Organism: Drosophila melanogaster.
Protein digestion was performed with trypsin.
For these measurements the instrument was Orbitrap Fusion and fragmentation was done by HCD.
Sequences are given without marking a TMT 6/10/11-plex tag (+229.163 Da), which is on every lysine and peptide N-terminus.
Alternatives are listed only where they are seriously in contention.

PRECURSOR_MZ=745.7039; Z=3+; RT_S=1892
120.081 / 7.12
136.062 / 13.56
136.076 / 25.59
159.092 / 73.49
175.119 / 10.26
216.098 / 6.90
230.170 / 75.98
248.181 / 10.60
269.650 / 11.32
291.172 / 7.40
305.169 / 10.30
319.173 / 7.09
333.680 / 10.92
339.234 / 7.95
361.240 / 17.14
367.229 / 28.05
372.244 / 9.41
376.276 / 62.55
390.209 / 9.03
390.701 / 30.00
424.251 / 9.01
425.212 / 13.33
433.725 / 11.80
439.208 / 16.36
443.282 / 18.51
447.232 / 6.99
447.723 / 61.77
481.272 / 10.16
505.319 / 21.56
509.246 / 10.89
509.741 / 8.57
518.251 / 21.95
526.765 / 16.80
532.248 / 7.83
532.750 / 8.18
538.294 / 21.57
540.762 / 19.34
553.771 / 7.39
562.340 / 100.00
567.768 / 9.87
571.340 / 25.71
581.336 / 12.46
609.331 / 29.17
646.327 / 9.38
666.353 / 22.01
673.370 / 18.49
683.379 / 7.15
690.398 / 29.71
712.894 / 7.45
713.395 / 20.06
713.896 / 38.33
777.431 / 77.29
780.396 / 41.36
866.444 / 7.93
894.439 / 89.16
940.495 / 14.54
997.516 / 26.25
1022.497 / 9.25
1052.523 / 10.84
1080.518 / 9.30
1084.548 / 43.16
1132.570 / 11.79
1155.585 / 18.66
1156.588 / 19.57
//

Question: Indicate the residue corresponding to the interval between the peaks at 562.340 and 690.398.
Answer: The spacing comes out at 128.058. That corresponds to glutamine (Q), residue mass 128.059.

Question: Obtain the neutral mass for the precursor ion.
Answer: 2234.090 Da, the result of (m/z minus 1.00728) times 3.

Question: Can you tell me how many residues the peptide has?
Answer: Its length is 18 residues.

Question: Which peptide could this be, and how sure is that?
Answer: HGGGAGNNWASGYSQGEK
Est. probability: 0.99

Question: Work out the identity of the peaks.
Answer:
136.076,immonium Y
159.092,immonium W
216.098,SQ internal
230.170,whole tag
269.650,b4++
305.169,b5++
333.680,b6++
339.234,a1+
367.229,b1+
376.276,y1+
390.701,b7++
424.251,b2+
439.208,b8-NH3++
447.723,b8++
481.272,b3+
505.319,y2+
532.248,b9-NH3++
532.750,b9-NH3++ isotope
538.294,b4+
540.762,b9++
562.340,y3+
567.768,b10-NH3++
581.336,a5+
609.331,b5+
666.353,b6+
673.370,y4-NH3+
690.398,y4+
777.431,y5+
780.396,b7+
866.444,a8+
894.439,b8+
940.495,y6+
997.516,y7+
1052.523,a9+
1080.518,b9+
1084.548,y8+
1155.585,y9+
1156.588,y9+ isotope

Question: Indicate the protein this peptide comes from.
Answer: Tubulin gamma-1 chain (gammaTub23C, P23257), residues 96 to 113.

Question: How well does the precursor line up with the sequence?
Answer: Theoretical m/z 745.7030; mass error +1.3 ppm.

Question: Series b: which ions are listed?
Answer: b1, b2, b3, b4, b5, b6, b7, b8 and b9.